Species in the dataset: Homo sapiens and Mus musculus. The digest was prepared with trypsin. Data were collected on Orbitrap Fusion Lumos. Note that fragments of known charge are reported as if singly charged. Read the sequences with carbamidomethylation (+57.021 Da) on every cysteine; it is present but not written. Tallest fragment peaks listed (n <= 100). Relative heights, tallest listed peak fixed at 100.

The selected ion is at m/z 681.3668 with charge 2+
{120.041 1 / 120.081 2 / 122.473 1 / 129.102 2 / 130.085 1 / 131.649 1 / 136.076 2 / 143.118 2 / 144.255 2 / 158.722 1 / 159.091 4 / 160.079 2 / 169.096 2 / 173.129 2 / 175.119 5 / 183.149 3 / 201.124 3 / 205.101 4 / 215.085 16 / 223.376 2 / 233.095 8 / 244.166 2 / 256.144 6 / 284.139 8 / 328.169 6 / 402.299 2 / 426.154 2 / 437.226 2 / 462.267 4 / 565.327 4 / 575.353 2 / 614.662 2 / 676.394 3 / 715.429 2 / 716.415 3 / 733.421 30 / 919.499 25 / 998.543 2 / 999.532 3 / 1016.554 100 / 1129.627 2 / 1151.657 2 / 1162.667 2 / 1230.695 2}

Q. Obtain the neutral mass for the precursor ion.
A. 1360.719 Da, found by subtracting 1.00728 from the m/z and multiplying the difference by 2.

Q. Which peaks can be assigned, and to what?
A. 175.119 [y1]; 462.267 [y4]; 575.353 [y5]; 676.394 [y6]; 733.421 [y7]; 919.499 [y8]; 1016.554 [y9]; 1129.627 [y10]; 565.327 [y10++]; 1230.695 [y11]; 233.095 [b2]; 998.543 [y9-H2O]; 999.532 [y9-NH3]; 215.085 [b2-H2O]; 328.169 [b3-H2O]; 205.101 [a2]; 173.129 [int. LS-CO]; 201.124 [int. LS]; 256.144 [int. PW-CO]; 284.139 [int. PW]; 159.091 [Imm-W]

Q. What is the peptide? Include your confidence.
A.
- MTLPWGTLSSLR [99%]

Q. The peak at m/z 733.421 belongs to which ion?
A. m/z: 733.421 | Ion: y7 | Description: the last 7 residues (GTLSSLR), charge 1+

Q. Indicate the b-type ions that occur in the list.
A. b2.